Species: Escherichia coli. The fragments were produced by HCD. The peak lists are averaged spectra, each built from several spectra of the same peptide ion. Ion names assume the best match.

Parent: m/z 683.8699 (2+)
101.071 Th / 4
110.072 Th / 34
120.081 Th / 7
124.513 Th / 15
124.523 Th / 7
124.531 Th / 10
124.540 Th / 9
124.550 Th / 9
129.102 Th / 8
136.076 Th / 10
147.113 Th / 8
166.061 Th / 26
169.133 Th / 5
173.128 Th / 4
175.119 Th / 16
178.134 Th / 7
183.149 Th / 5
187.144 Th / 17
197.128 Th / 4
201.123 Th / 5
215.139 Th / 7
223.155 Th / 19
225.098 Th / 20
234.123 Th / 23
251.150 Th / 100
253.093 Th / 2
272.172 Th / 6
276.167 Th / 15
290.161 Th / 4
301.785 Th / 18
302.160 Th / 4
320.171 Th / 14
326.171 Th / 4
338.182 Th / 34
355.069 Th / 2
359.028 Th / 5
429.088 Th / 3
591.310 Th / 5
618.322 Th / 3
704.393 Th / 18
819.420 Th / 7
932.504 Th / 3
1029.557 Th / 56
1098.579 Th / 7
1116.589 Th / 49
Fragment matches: b2 251.150; y9 1029.557; y10 1116.589; b3 338.182; imm H 110.072; int. HS 225.098; a2 223.155; y6 704.393; y1 175.119; y2 276.167; b3-H2O 320.171; y7 819.420; y10-H2O 1098.579; int. LS 201.123; y5 591.310; int. LS-CO 173.128; int. PID 326.171; y8 932.504; y11-H2O++ 618.322
Candidates:
1) LHSPIDLSVETR (confidence 99%)
Modifications: none; Theoretical neutral mass: 1365.7252 Da; Share of listed intensity explained: 65%; Protein match: 5-methyltetrahydropteroyltriglutamate--homocysteine methyltransferase (metE, P25665); Protein positions: 326-337; Order not fixed by the main ion series: L1-H2, S8-E10